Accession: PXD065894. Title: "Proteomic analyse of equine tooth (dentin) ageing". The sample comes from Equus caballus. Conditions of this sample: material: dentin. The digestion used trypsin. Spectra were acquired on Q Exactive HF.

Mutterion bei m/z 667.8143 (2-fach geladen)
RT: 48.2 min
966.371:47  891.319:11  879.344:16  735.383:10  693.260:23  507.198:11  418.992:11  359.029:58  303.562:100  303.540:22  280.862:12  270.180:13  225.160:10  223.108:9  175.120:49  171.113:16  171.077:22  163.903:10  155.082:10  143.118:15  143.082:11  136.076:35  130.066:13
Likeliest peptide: IGVVSWGEGC(cam)DR
Assignment confidence: almost certain, 99%
Modified residues: carbamidomethylation on C10 | Precursor error: +4.2 ppm | Matched intensity: 36% | Bond coverage: 7 of 11 | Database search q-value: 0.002 | Protein: Prothrombin (F2, F7BFJ1) | Organism: Equus caballus | Observed mass: 1333.614 Da
Fragment annotation:
  175.12 y1
  507.20 y4
  693.26 y6
  879.34 y7
  966.37 y8
  171.11 b2
  270.18 b3
  143.12 a2